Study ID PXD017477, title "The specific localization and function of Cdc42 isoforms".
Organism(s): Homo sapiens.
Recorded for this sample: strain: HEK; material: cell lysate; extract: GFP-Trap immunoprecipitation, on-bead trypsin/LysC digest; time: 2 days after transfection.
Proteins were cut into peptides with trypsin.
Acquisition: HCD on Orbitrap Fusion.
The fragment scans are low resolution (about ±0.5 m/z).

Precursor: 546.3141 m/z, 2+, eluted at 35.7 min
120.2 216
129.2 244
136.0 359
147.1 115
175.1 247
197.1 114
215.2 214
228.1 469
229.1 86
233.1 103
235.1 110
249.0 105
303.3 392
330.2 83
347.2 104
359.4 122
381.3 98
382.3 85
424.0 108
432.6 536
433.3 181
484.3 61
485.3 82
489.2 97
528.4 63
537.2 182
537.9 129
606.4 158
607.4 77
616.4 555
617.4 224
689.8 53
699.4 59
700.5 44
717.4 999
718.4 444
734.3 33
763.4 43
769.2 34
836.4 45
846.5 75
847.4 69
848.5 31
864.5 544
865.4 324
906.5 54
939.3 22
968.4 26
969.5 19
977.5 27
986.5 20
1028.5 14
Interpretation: GGLFTALEKR
Confidence: 99%
Modifications: none
Chemical formula: C49H82N14O14
Monoisotopic mass: 1090.6135 Da
Precursor error: +0.1 ppm
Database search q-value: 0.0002
Protein's organism: Homo sapiens
Stretches of unproven order: A6-E8
Annotation: {"175.1": "y1 +R", "303.3": "y2 +K", "616.4": "y5 +ALE", "717.4": "y6 +T", "359.4": "y6^2", "864.5": "y7 +F", "432.6": "y7^2", "977.5": "y8 +L", "489.2": "y8^2", "228.1": "b3 +GGL", "528.4": "y4-NH3", "699.4": "y6-H2O", "846.5": "y7-H2O", "347.2": "a4", "537.2": "precursor-H2O^2", "120.2": "immonium F", "617.4": "y5 13C", "718.4": "y6 13C", "865.4": "y7 13C"}